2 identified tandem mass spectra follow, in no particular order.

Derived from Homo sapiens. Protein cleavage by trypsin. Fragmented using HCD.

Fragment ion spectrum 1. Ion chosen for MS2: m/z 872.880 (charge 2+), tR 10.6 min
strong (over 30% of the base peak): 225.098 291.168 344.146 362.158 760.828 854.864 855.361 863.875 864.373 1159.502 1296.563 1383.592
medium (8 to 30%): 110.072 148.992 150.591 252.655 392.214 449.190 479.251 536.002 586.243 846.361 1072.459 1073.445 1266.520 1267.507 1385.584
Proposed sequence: SHHSHSSSSSSSASTSGK, probability 0.90
Explained peaks: y16++ = 760.828, p-NH3++ = 864.373, p-H2O++ = 863.875, b2 = 225.098, y15 = 1383.592, b3 = 362.158, y13 = 1159.502, b3-H2O = 344.146, y3 = 291.168, y14 = 1296.563, b4 = 449.190, imm H = 110.072, y4 = 392.214, b5 = 586.243, y5 = 479.251, b13 = 1266.520, y12 = 1072.459

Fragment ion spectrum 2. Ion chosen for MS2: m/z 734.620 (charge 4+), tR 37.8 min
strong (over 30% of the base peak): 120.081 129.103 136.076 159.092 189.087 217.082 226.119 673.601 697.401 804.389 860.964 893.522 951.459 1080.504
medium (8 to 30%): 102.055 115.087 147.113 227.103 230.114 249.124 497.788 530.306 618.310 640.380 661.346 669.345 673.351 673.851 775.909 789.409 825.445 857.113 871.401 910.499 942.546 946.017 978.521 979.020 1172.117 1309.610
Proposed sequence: EDPQTFYYAVAVVKKDSGFQMNQLR selected as M+1, probability 0.90
Explained peaks: imm F = 120.081, a2 = 217.082, imm Y = 136.076, y15++ = 860.964, y23++++ iso1 = 673.601, y23++++ iso2 = 673.851, y16++ = 910.499, y5 = 661.346, y14++ = 825.445, y6 = 789.409, a1 = 102.055, y17++ = 946.017, y23++++ = 673.351, y4 = 530.306, y13++ = 775.909